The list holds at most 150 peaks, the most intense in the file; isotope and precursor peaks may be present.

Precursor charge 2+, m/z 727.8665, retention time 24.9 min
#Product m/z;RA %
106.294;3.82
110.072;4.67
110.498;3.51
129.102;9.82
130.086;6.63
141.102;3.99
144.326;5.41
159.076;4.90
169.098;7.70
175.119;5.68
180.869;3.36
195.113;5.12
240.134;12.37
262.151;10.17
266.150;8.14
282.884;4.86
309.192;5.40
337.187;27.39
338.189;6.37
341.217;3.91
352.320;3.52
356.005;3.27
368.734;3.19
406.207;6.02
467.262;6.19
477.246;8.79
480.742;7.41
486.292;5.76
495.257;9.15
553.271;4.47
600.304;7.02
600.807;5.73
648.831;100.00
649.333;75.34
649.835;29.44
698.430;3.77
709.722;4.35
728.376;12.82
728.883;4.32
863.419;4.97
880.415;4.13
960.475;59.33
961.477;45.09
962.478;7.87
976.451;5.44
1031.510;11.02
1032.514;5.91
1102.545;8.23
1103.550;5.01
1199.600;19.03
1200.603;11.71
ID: SAPPAAPSGATGVESR (confidence 0.99)
Mods: none
Molecular formula: C60H99N19O23
Theoretical neutral mass: 1453.7161 Da
Share of listed intensity explained: 83%
Bonds covered: 8 of 15
Neutral mass: 1453.718 Da
Assignments: 175.12: y(1); 262.15: y(2); 863.42: y(9); 960.48: y(10); 480.74: y(10)++; 1031.51: y(11); 1102.55: y(12); 1199.60: y(13); 600.30: y(13)++; 648.83: y(14)++; 159.08: b(2); 495.26: b(6); 406.21: b(5)-H2O; 477.25: b(6)-H2O; 467.26: a(6); 141.10: internal AP-CO; 169.10: internal AP; 195.11: internal PP; 240.13: internal PAA; 266.15: internal APP; 337.19: internal APPA; 338.19: internal APPA isotope; 600.81: y(13)++ isotope; 649.33: y(14)++ isotope; 649.84: y(14)++ 2nd isotope; 961.48: y(10) isotope; 962.48: y(10) 2nd isotope; 1032.51: y(11) isotope; 1103.55: y(12) isotope; 1200.60: y(13) isotope

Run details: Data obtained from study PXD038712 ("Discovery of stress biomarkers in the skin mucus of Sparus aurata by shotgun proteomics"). This sample is of Sparus aurata origin. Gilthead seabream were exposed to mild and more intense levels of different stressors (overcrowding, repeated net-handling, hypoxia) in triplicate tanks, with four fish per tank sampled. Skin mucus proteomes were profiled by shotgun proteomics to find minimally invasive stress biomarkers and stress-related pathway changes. The sample: material: skin mucus; treatment: hypoxia. Digested with trypsin. Tandem mass spectra were obtained on Q Exactive.